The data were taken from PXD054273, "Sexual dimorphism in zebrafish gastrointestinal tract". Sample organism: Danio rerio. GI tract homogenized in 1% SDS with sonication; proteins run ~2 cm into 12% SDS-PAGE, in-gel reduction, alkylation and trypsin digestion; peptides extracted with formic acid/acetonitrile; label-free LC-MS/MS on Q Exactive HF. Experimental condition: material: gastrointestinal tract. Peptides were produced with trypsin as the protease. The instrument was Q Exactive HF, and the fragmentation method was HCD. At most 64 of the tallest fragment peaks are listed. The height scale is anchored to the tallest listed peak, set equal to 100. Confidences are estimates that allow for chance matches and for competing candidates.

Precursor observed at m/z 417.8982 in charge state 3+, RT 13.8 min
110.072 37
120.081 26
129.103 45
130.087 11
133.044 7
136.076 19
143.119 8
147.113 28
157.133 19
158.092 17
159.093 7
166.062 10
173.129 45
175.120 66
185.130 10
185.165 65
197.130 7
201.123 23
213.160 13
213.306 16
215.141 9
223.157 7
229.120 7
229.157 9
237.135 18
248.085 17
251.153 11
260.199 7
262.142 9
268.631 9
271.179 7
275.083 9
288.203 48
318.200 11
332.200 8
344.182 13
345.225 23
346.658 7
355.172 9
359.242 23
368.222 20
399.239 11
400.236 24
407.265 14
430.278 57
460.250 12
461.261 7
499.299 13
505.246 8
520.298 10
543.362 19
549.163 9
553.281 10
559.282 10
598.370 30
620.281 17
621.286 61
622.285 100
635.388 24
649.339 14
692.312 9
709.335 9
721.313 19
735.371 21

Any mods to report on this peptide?
No, none to report.

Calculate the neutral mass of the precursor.
The expression (m/z − 1.00728) × 3 evaluates to 1250.673 Da.

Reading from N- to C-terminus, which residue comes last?
R (arginine).

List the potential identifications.
KNHAEELAALR
ID confidence: near certain, 99%
Other contenders: n/a

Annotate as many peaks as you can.
y1+ 175.120; y4+ 430.278; y2+ 288.203; Imm-H 110.072; y3+ 359.242; y5+ 543.362; y1-NH3+ 158.092; b6-NH3+ 692.312; b6+ 709.335; b6++ 355.172; b6-NH3++ 346.658; y2-NH3+ 271.179

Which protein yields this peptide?
Keratin 97 (krt97, Q6DHU3), residues 214 to 224 (not unique: other genes encoding it, 1).

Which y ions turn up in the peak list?
y1, y2, y3, y4 and y5.

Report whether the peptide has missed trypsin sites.
Missed cleavage count: 1; located after K1.